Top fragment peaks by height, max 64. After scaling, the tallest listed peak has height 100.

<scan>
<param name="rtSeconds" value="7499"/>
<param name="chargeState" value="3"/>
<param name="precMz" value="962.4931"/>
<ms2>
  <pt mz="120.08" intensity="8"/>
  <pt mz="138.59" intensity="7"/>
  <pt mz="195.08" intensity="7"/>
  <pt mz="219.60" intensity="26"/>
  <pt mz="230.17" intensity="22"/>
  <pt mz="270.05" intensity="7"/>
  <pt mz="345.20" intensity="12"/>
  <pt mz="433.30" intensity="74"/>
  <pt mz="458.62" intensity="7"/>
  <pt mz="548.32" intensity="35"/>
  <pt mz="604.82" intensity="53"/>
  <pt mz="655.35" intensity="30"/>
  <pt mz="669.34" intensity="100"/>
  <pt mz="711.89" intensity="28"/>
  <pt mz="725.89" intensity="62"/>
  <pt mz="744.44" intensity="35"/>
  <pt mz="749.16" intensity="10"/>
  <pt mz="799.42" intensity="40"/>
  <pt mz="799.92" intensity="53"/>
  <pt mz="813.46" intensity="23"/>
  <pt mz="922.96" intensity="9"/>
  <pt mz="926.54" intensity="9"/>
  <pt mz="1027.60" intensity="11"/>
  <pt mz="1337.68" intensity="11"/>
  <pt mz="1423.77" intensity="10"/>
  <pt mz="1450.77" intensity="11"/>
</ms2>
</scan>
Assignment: [+229.1629]-DK[+229.1629]PMYDEIFYTLS[+79.9663]PVDGK[+229.1629]
Conf.: 99%
Formula: C121[13C]12H205N23[15N]3O40PS; Calculated mass: 2884.4578 Da; Precursor error: -0.1 ppm; Matched intensity: 81%; Backbone bonds with an ion: 8 of 17; From protein: EH domain-containing protein 3 (Ehd3, Q9QXY6); Residues: 444-461; Protein's organism: Mus musculus; Neutral mass: 2884.457 Da; Order not fixed by the main ion series: K2-D6, Y10-S13, P14-V15, G17-K18
Identified fragments: [(120.08, "imm(F)"), (230.17, "tag ion"), (345.20, "b1"), (433.30, "y2"), (548.32, "y3"), (604.82, "b6^2"), (669.34, "b7^2"), (725.89, "b8^2"), (744.44, "y5"), (799.42, "b9^2"), (799.92, "b9^2 13C"), (813.46, "y6-98"), (922.96, "b11-17^2"), (926.54, "y7-98"), (1027.60, "y8-98"), (1337.68, "b7"), (1450.77, "b8")]

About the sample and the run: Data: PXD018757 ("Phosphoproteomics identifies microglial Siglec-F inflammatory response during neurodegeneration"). The sample analysed here came from Mus musculus. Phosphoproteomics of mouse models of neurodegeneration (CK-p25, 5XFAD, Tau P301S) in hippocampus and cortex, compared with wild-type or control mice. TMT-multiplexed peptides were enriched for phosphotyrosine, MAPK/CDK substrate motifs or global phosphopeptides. The sample: method: TMT labelled, phosphopeptide enrichment, LC-MS/MS. The proteins had been digested by trypsin. The method of fragmentation was HCD.